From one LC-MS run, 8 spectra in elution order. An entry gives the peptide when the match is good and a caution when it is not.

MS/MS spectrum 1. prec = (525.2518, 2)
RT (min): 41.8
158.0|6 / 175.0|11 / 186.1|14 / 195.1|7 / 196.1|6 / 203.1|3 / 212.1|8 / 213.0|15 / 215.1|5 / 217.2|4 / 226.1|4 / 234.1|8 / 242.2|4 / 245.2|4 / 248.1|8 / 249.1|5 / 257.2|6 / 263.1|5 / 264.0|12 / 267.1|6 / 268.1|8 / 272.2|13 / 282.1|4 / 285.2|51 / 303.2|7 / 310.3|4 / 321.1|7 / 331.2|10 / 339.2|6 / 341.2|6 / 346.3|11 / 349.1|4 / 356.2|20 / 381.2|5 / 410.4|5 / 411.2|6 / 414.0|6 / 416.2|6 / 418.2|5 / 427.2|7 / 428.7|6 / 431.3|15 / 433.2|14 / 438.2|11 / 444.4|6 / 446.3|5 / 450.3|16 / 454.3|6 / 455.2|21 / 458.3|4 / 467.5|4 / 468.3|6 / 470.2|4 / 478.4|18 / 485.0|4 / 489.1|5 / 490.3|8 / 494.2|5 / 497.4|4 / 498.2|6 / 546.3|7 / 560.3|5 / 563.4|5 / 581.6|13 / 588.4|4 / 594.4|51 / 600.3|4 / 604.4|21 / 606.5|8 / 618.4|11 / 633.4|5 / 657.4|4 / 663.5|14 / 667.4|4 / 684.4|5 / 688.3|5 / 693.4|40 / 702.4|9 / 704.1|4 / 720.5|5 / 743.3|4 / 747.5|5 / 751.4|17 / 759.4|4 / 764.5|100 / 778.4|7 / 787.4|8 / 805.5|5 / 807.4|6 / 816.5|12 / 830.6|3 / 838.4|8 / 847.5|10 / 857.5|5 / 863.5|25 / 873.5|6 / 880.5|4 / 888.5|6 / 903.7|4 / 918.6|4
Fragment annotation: y2 at 234.1; y3 at 349.1; y4 at 450.3; y5 at 563.4; y7 at 751.4; y8 at 838.4; b2 at 212.1; b4 at 356.2; b6 at 600.3; b8 at 816.5; y3-H2O at 331.2; y4-NH3 at 433.2; y5-NH3 at 546.3; b2-NH3 at 195.1; b4-NH3 at 339.2; b5-NH3 at 470.2; b7-NH3 at 684.4
Assignment: NPSGMITDSK
Confidence: high, 90%
Alternative assignments: none
Modified residues: none | Elemental formula: C42H72N12O17S | Share of listed intensity explained: 16% | Observed mass: 1048.489 Da | Residues whose order the peaks leave open: N1-P2, S9-K10

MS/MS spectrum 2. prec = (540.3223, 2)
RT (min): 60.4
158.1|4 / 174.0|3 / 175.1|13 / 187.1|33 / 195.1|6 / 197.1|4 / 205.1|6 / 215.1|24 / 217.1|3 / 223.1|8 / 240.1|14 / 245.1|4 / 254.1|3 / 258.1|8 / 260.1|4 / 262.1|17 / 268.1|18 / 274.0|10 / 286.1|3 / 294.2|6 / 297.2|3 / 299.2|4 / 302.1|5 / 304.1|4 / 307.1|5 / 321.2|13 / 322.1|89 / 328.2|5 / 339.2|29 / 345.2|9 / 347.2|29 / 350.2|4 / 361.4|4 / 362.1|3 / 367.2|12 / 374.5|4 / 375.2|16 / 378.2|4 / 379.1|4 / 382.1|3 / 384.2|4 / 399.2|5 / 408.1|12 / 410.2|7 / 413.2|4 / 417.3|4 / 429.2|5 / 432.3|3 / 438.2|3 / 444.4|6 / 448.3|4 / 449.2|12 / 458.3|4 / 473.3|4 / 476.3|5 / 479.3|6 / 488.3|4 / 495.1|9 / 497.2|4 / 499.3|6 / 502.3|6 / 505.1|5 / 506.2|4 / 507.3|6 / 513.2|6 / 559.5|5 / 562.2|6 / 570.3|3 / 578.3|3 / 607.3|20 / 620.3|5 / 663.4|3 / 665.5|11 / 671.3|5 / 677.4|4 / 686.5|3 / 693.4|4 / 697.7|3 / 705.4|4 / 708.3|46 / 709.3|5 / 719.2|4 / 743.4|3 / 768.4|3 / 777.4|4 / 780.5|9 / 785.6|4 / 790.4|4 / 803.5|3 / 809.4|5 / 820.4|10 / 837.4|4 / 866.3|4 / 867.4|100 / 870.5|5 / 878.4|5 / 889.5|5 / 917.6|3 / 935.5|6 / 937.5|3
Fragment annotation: none
Assignment: unidentified
Observed mass: 1078.630 Da

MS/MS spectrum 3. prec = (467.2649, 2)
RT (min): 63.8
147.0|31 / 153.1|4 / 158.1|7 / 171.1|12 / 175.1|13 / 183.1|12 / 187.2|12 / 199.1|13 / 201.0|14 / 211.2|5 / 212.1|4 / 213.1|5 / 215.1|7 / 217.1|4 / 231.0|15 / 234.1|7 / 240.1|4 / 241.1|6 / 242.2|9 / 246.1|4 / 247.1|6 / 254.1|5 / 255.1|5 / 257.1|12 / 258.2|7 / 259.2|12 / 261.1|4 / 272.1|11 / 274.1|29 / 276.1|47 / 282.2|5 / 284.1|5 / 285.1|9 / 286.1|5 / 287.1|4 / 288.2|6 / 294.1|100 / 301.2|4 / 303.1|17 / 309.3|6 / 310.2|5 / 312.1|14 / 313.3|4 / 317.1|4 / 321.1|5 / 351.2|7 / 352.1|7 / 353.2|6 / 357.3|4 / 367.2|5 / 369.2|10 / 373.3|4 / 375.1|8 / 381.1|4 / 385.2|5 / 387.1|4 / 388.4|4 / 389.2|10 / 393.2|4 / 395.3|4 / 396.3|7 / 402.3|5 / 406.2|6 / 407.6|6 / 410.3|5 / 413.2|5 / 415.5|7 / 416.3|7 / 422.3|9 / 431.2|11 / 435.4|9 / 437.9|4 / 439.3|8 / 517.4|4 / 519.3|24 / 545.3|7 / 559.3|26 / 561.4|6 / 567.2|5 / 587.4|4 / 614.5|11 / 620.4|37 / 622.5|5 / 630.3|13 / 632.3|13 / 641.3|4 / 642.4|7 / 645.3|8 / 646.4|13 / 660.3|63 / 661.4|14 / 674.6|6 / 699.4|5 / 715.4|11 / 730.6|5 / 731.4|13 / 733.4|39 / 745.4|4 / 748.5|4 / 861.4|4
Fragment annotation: none
Assignment: unidentified
Observed mass: 932.515 Da

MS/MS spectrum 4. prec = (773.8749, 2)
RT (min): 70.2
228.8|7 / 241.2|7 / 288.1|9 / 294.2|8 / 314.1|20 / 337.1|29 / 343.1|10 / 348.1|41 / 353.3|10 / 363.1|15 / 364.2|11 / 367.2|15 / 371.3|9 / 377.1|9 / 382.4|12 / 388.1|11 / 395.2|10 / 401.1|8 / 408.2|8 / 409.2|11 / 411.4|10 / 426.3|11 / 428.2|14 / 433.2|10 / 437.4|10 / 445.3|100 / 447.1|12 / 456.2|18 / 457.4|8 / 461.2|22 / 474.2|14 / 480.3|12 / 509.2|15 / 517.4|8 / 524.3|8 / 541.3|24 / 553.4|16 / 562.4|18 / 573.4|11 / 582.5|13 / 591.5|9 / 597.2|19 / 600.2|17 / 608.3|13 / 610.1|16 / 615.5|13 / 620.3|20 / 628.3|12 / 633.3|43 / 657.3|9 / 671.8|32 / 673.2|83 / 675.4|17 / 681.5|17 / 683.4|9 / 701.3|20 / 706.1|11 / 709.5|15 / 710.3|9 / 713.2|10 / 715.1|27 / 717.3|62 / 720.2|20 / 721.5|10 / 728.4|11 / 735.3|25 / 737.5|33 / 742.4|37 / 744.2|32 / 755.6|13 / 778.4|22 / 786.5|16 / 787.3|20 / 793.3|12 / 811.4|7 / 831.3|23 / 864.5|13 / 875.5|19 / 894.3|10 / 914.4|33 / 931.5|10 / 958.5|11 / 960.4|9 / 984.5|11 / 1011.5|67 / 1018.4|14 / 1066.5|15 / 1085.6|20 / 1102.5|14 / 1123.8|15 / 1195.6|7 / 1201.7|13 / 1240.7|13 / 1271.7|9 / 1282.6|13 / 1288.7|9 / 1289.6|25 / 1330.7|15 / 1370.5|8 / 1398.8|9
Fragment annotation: y3 at 348.1; y4 at 445.3; y6 at 633.3; y9 at 1011.5; b2 at 337.1; b3 at 408.2; b5 at 673.2; b7 at 914.4; b9 at 1102.5; y4-NH3 at 428.2; b8-NH3 at 984.5
Assignment: [Acetyl]-MYAQHIQSTPSNK
Confidence: high, 85%
Alternative assignments: none
Modified residues: acetylation on the N-terminus | Elemental formula: C66H103N19O22S | Share of listed intensity explained: 25% | Organism: Leishmania donovani | Observed mass: 1545.735 Da | Residues whose order the peaks leave open: M1-Y2, I6-Q7, S8-T9, S11-K13

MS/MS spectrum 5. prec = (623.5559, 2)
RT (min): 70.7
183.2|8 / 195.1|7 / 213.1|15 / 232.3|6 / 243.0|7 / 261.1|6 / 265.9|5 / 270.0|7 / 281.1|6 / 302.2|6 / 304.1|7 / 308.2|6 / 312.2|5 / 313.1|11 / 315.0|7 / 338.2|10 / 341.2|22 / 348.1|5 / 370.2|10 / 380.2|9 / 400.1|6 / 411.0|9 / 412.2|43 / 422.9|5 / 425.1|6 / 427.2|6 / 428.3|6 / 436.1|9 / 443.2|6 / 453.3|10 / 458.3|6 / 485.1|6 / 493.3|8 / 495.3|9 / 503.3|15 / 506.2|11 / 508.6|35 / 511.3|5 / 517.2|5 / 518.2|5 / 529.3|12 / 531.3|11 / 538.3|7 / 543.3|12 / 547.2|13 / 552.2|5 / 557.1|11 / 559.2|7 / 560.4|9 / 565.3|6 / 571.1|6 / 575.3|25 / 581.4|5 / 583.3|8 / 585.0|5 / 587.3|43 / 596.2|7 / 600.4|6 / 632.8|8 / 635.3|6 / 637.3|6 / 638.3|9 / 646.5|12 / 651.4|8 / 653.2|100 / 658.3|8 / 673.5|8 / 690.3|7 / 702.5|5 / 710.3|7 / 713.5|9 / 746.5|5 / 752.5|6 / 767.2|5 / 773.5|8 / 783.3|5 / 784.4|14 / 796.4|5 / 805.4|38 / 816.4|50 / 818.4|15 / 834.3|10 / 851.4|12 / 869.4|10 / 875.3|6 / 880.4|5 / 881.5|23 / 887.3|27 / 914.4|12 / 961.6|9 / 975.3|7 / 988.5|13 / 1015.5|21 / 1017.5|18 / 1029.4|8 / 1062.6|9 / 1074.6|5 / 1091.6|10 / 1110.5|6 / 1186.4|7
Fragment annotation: none
Assignment: not identified
Observed mass: 1245.097 Da

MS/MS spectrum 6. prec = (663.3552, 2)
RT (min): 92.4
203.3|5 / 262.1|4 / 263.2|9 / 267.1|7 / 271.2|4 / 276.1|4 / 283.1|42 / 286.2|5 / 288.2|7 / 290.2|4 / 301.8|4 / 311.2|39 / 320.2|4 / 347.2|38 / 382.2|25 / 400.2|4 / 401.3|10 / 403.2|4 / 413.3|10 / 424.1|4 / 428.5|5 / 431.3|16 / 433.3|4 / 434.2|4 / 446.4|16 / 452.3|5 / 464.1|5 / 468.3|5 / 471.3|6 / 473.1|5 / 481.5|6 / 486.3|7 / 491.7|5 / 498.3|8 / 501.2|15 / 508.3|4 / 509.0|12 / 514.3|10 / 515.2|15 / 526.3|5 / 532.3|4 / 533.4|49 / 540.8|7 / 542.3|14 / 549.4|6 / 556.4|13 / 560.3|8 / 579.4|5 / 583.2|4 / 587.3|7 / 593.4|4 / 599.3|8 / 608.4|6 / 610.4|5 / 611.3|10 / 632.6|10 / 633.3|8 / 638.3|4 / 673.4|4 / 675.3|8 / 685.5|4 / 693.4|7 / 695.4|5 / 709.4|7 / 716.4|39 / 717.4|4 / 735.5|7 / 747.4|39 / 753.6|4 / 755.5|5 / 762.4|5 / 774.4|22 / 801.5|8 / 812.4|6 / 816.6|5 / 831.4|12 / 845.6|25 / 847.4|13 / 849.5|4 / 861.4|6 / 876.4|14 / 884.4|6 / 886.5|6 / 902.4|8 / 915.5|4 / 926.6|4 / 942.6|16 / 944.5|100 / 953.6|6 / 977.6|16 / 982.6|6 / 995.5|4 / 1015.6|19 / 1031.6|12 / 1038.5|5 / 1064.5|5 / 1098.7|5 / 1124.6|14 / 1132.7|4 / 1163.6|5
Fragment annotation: y2 at 288.2; y3 at 401.3; y4 at 514.3; y6 at 716.4; y7 at 845.6; y8 at 982.6; b8 at 812.4; b10 at 1038.5; y2-NH3 at 271.2; y10-H2O at 1163.6; b5-NH3 at 464.1; y6 iso1 at 717.4
Assignment: SGQAHEAMLLLR
Confidence: low, 40%
Alternative assignments: none
Observed mass: 1324.696 Da

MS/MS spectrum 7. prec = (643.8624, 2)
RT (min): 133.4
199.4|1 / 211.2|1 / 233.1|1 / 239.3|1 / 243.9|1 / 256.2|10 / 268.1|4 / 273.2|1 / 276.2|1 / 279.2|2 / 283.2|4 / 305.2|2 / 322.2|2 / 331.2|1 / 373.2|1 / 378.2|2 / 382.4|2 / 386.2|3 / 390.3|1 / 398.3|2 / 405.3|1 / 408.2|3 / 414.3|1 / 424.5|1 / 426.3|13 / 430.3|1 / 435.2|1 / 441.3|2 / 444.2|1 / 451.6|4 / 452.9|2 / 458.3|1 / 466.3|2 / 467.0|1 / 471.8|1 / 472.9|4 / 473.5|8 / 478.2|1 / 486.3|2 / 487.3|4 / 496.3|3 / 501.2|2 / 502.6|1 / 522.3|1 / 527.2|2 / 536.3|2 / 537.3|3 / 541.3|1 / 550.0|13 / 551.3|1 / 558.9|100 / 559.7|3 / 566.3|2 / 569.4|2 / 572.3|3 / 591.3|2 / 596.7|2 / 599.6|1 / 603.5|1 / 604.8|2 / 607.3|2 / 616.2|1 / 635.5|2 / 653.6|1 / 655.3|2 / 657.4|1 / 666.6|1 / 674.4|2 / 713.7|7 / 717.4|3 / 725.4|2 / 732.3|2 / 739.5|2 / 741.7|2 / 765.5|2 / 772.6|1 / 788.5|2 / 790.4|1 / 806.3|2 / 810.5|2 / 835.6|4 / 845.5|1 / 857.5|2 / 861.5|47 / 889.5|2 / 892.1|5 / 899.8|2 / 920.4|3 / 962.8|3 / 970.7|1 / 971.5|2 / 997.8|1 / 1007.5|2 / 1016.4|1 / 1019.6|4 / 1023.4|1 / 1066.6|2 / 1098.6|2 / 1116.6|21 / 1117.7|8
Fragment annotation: y7 at 861.5; y9 at 1019.6; y10 at 1116.6; y10^2 at 558.9; b3 at 268.1; b5 at 426.3; y10-H2O^2 at 550.0; b5-H2O at 408.2; a10 at 971.5; y10 iso1 at 1117.7
Assignment: AVPGTPIEAYLR
Confidence: high, 90%
Alternative assignments: none
Modified residues: none | Elemental formula: C59H95N15O17 | Share of listed intensity explained: 53% | Observed mass: 1285.710 Da | Residues whose order the peaks leave open: A1-V2, G4-T5, P6-R12

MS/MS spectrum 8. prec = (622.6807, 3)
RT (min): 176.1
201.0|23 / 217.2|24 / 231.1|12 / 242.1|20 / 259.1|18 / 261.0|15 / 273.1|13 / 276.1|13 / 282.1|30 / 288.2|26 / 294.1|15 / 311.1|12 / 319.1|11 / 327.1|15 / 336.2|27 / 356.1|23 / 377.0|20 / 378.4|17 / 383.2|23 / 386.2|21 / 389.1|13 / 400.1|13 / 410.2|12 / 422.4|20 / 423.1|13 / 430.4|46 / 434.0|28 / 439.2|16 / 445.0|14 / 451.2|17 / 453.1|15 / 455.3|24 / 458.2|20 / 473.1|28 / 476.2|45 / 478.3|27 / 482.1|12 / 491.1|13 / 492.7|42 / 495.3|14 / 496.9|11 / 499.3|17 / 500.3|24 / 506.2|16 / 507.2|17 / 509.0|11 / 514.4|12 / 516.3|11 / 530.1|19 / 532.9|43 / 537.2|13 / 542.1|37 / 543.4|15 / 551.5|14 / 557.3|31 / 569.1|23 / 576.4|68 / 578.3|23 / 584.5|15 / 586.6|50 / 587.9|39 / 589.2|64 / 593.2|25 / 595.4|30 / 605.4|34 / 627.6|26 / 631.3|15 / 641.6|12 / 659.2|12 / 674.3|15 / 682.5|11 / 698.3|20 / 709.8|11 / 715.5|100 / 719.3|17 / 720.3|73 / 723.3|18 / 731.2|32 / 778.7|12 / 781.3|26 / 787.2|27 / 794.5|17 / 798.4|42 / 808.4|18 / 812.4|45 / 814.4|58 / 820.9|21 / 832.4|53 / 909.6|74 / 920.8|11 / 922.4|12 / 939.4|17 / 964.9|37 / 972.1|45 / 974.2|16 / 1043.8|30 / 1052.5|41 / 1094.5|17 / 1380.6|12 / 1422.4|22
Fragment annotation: none
Assignment: none found
Observed mass: 1865.020 Da

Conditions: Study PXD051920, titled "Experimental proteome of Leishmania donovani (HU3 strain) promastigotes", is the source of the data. Species: Leishmania donovani. Recorded for this sample: strain: HU3; material: promastigote cells; time: mid-logarithmic growth phase; medium: RPMI with 10% fetal bovine serum and hemin. Enzymatic digestion was performed using trypsin. MS/MS acquired on LTQ Orbitrap Velos. The fragment scans are low resolution (about ±0.5 m/z).